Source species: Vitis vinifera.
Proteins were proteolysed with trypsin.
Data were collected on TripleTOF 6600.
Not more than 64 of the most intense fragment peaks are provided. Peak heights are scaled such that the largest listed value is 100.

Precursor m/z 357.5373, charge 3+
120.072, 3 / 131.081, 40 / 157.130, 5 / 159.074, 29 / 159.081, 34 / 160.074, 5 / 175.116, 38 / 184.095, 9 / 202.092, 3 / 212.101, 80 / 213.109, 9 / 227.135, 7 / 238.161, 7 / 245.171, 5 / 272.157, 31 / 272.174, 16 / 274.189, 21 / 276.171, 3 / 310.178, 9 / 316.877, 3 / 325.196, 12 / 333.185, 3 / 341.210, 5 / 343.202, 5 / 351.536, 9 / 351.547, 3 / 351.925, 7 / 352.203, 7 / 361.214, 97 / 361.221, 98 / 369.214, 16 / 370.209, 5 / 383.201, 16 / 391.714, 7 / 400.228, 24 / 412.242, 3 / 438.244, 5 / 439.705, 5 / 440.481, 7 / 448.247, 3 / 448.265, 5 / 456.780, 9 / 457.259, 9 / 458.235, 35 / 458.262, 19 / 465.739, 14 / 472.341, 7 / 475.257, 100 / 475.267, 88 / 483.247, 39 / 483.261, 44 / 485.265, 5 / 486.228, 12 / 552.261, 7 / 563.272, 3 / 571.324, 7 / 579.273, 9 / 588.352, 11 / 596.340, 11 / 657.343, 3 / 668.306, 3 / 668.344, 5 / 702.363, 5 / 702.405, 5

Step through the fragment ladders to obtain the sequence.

The neutral mass of the precursor (m/z 357.5373, 3+) is 1069.590 Da.

Here is the y series, read from the C-terminus and starting from water plus a proton (19.018):
y1 175.116: +156.098 = R
y2 274.189: +99.073 = V
y3 361.221: +87.032 = S
y4 475.267: +114.046 = N
y5 588.352: +113.085 = L/I
y6 702.405: +114.053 = N
What remains between the final y ion and the whole peptide (MH+)? 368.19 = a gap (residues unknown)

Beginning at a proton (1.007), read the b ions from the N-terminus:
b2 159.074: +158.067 = tentatively A + S, or G + T, order unknown
b3 272.157: +113.083 = L/I
b4 369.214: +97.057 = P
b5 483.261: +114.047 = N
b6 596.340: +113.079 = L/I

Sequence with mass gaps: (158.067 Da)LPNLNSVR. Each L may be isoleucine.

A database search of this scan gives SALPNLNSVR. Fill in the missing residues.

158.067 Da is SA, whose residues add up to 158.069.
Calculated mass 1069.588 Da; observed 1069.590 Da.

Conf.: 99%
Peaks accounted for:
a2: 131.081
b2: 159.074
b2 M+1: 160.074
y1: 175.116
int(PN): 212.101
int(PN) M+1: 213.109
b3: 272.157
y2: 274.189
y3-H2O: 343.202
p-H2O 3+: 351.536
y3: 361.221
b4: 369.214
y7-NH3 2+: 391.714
y7 2+: 400.228
y8-NH3 2+: 448.247
y8 2+: 456.780
y4-H2O: 457.259
y4-NH3: 458.235
y4: 475.267
b5: 483.261
y5-NH3: 571.324
y5: 588.352
b6: 596.340
y6: 702.405